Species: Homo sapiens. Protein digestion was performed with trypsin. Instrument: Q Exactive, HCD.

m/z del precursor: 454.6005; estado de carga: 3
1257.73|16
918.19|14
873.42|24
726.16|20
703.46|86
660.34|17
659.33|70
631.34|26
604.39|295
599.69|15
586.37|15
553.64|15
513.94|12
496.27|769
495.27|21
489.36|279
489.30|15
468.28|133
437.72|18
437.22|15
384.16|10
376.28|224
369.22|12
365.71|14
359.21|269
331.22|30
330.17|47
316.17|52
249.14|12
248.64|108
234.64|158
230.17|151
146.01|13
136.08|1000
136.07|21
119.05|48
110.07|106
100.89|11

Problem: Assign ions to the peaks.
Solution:
| m/z | ion |
|---|---|
| 376.28 | y_1 |
| 489.36 | y_2 |
| 604.39 | y_3 |
| 703.46 | y_4 |
| 359.21 | b_1 |
| 496.27 | b_2 |
| 248.64 | b_2²⁺ |
| 659.33 | b_3 |
| 330.17 | b_3²⁺ |
| 873.42 | b_5 |
| 437.22 | b_5²⁺ |
| 586.37 | y_3-H2O |
| 331.22 | a_1 |
| 468.28 | a_2 |
| 631.34 | a_3 |
| 110.07 | immonium H |
| 136.08 | immonium Y |
| 230.17 | intact tag |

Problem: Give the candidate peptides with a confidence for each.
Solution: (+229.16)-EHYVDLK(+229.16) - 99%

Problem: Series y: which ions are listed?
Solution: y1, y2, y3 and y4.